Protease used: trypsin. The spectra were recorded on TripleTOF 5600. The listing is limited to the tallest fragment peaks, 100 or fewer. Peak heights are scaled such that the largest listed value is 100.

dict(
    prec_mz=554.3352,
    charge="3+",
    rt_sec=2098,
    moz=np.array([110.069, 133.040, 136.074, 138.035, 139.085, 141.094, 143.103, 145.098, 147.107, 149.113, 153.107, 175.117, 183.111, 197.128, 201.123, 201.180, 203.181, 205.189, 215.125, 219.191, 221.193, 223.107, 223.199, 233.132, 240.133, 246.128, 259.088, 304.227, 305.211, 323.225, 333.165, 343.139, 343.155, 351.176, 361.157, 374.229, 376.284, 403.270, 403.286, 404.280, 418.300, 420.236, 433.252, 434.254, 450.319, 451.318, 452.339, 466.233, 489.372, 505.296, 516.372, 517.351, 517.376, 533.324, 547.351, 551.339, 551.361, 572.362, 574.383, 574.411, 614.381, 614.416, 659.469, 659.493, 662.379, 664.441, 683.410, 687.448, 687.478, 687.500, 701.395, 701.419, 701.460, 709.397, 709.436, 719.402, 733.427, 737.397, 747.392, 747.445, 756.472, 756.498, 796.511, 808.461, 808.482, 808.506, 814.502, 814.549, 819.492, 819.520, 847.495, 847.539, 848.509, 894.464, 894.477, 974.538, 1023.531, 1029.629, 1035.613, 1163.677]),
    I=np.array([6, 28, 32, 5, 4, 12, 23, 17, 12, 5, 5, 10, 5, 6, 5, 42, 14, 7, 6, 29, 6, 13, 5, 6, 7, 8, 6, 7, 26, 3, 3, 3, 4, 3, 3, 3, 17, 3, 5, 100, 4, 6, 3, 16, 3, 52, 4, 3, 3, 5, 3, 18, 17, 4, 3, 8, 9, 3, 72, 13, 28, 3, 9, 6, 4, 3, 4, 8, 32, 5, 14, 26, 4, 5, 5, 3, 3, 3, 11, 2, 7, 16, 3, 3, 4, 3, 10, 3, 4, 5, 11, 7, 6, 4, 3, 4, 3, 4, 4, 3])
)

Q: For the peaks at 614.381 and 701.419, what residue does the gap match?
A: Spacing 87.038 -> serine (S), residue mass 87.032.

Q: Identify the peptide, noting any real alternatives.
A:
- [iTRAQ8plex]-VLGLC[Carbamidomethyl]LSYK[iTRAQ8plex] | confident

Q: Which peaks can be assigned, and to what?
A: 136.074 -> imm(Y), 305.211 -> whole tag, 361.157 -> C[Carbamidomethyl]LS internal, 376.284 -> a1, 404.280 -> b1, 451.318 -> y1, 489.372 -> a2, 574.383 -> b3, 614.381 -> y2, 683.410 -> y3-H2O, 687.478 -> b4, 701.419 -> y3, 814.502 -> y4, 847.495 -> b5, 974.538 -> y5

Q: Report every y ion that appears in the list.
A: y1, y2, y3, y4 and y5.

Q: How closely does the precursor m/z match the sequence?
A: Referenced to the computed m/z of 554.3354, the error is -0.3 ppm.

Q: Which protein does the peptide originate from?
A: Cysteine proteinase (Ahy_A07g034559, A0A445CC66), residues 387 to 395; it is shared, with other genes numbering 1.

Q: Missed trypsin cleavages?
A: There are none.